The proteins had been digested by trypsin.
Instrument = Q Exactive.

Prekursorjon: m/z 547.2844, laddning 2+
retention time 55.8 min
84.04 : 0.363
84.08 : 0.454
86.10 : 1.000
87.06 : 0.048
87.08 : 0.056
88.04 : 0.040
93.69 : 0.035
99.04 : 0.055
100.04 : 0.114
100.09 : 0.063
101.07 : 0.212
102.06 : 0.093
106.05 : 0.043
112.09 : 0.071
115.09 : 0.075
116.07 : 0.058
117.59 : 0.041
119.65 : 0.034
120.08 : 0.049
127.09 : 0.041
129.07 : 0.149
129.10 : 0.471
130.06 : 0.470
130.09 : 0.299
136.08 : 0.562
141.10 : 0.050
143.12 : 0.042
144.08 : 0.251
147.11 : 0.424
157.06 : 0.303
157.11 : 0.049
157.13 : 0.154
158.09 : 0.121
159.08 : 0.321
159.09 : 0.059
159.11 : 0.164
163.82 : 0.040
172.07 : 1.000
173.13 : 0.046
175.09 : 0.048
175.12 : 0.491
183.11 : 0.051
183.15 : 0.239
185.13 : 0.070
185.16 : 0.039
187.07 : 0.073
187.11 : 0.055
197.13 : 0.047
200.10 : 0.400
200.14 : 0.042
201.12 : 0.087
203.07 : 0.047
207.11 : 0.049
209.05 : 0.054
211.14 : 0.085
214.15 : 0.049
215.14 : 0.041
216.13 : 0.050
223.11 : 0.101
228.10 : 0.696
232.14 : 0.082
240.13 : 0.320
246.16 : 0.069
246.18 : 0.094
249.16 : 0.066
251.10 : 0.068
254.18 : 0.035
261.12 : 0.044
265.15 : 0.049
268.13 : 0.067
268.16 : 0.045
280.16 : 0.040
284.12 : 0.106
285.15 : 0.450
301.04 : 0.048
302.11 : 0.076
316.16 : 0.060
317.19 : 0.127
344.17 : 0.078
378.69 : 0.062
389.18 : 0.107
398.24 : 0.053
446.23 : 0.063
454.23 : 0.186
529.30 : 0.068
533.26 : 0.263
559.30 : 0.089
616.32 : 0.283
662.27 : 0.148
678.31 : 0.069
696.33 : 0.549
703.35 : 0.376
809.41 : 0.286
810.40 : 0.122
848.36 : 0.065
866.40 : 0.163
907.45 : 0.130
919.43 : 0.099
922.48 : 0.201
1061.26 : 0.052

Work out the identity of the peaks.
175.12 is y1 +R | 246.16 is y2 +A | 317.19 is y3 +A | 446.23 is y4 +E | 533.26 is y5 +S | 696.33 is y6 +Y | 809.41 is y7 +L | 922.48 is y8 +L | 172.07 is b1 +[Carbamyl]-Q | 285.15 is b2 +L | 398.24 is b3 +L | 157.11 is y1-H2O | 158.09 is y1-NH3 | 268.13 is b2-NH3 | 144.08 is a1 | 84.04 is Imm-E-H2O | 86.10 is Imm-L/I | 101.07 is Imm-Q | 102.06 is Imm-E | 112.09 is Imm-R-NH3 | 136.08 is Imm-Y

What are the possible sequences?
[Carbamyl]-QLLYSEAAR
Match confidence: fairly confident, 85%
Alternative assignments: other, doubtful, 15%

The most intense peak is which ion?
m/z 172.07 is labelled b1, which refers to the first residue (Q), charge 1+.

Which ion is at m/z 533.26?
m/z 533.26 is due to y5, that is, the last 5 residues (SEAAR), charge 1+.

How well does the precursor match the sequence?
Calculated m/z: 547.2855; error: -1.9 ppm.